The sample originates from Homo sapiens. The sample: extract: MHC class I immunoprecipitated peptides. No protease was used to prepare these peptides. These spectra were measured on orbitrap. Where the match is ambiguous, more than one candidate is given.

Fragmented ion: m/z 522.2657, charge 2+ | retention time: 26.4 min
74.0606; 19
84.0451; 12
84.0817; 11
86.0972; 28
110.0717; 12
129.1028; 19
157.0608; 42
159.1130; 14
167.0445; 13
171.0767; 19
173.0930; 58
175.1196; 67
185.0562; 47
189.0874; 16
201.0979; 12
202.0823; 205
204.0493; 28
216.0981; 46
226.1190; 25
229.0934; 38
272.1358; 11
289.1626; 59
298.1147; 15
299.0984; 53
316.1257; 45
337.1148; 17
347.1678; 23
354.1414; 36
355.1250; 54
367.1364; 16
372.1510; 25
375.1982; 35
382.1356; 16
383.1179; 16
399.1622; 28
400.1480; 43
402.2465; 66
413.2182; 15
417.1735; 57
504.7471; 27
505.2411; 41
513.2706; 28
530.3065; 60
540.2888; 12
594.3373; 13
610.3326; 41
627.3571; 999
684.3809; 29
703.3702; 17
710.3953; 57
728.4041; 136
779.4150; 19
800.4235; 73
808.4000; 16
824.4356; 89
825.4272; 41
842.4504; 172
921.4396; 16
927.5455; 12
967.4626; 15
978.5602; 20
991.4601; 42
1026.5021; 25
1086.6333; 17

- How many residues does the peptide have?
  9 residues long.

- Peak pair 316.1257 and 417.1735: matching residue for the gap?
  A gap of 101.0478 fits threonine (T), residue mass 101.0477.

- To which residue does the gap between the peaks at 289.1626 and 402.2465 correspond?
  The spacing of 113.0839 matches leucine or isoleucine (L/I), whose residue mass is 113.0841.

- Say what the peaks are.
  y5 = 627.3571 | b2 = 202.0823 | y7 = 842.4504 | y6 = 728.4041 | y7-H2O = 824.4356 | y1 = 175.1196 | y3 = 402.2465 | y4 = 530.3065 | y2 = 289.1626 | b4 = 417.1735 | y6-H2O = 710.3953 | b3-NH3 = 299.0984 | b2-NH3 = 185.0562 | internal NT = 216.0981 | b3 = 316.1257 | b4-NH3 = 400.1480 | y5-NH3 = 610.3326 | y7-NH3 = 825.4272 | internal NN = 229.0934 | b4-H2O = 399.1622 | immonium L/I = 86.0972 | internal PQ = 226.1190 | immonium T = 74.0606 | y7-NH3++ = 413.2182 | b3-H2O = 298.1147 | immonium Q-NH3 = 84.0451 | internal NN-CO = 201.0979 | y2-NH3 = 272.1358

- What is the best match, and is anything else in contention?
  #1 SNNTPQLNR - 0.99

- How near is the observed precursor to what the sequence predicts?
  m/z calculated: 522.2651. Resulting error: +1.2 ppm.